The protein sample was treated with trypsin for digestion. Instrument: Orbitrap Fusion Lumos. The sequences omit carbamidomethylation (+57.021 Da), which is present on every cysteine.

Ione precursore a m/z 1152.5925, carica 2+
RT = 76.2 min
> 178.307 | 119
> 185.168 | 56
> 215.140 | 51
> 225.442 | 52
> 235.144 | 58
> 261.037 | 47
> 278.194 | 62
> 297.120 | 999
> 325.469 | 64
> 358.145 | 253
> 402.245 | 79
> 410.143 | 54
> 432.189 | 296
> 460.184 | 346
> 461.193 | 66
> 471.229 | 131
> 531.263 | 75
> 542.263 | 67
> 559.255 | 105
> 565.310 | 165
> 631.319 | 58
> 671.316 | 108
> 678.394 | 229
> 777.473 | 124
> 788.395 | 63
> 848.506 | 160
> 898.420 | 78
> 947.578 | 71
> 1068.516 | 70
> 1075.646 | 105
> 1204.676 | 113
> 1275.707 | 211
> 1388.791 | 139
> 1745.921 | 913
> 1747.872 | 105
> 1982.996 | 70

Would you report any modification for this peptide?
Yes. Present: cyclisation to pyroglutamate on the N-terminus.

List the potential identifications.
(-17.03)-QGQYVPMEIAEQVAVIYAGVR (confident, 99%)

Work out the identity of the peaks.
b(3) at 297.120 | y(16) at 1745.921 | b(4) at 460.184 | a(4) at 432.189 | int(PME) at 358.145 | y(6) at 678.394 | y(12) at 1275.707 | y(5) at 565.310 | y(8) at 848.506 | y(13) at 1388.791 | int(PMEI) at 471.229 | y(7) at 777.473 | y(11) at 1204.676 | b(5) at 559.255 | y(10) at 1075.646 | y(4) at 402.245 | y(9) at 947.578 | int(PMEIA) at 542.263

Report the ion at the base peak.
m/z 297.120 is identified as b(3), representing the first 3 residues (QGQ), charge 1+.

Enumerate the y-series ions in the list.
y4, y5, y6, y7, y8, y9, y10, y11, y12, y13 and y16.

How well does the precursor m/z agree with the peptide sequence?
We calculate m/z 1152.5883, so the error is +3.7 ppm.